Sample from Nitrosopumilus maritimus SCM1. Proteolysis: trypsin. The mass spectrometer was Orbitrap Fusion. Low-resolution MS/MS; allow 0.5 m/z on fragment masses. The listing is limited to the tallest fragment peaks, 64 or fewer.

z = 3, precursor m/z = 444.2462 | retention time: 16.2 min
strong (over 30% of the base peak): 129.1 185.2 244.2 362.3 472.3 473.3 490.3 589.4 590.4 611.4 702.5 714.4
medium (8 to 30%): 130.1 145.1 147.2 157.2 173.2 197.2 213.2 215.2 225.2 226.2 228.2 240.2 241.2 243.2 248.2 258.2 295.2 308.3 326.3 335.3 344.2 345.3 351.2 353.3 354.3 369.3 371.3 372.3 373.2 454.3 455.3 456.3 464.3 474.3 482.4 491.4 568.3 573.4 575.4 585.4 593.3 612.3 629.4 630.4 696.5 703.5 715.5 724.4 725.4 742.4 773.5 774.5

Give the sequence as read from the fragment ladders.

The precursor m/z of 444.2462 at charge 3+ translates to a neutral mass of 1329.717 Da.

Start at 19.018 (water plus a proton) and follow the y series from the C-terminus:
y1 147.2: +128.2 = K/Q
y2 248.2: +101.0 = T
y3 362.3: +114.1 = N
y4 490.3: +128.0 = K/Q
y5 589.4: +99.1 = V
y6 702.5: +113.1 = L/I
Subtract the last y ion from the whole peptide (MH+): 628.2 = unidentified residues

b ladder as read from the N-terminus, with a proton (1.007) as the base:
b2 258.2: +257.2 = a gap that may be A + W, or C(+57.02) + P, or E + K/Q, or R + T (this step gives no order)
b3 371.3: +113.1 = L/I
b5 629.4: +258.1 = tentatively E + E
b6 742.4: +113.0 = L/I

Sequence with mass gaps: [257.2]L[258.1]LV(K/Q)NT(K/Q). L is written for L/I.

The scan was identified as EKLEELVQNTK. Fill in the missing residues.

257.2: EK, 257.138 by calculation
258.1: EE, 258.085 by calculation
Its calculated mass is 1329.714 Da, and the precursor gives 1329.717.

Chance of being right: 99%
Fragment assignments:
147.2 y1 +K
248.2 y2 +T
362.3 y3 +N
490.3 y4 +Q
589.4 y5 +V
295.2 y5++
702.5 y6 +L
258.2 b2 +EK
371.3 b3 +L
629.4 b5 +EE
742.4 b6 +L
344.2 y3-H2O
473.3 y4-NH3
240.2 b2-H2O
353.3 b3-H2O
482.4 b4-H2O
611.4 b5-H2O
724.4 b6-H2O
474.3 y4-NH3 13C
491.4 y4 13C
590.4 y5 13C
612.3 b5-H2O 13C
630.4 b5 13C
703.5 y6 13C
725.4 b6-H2O 13C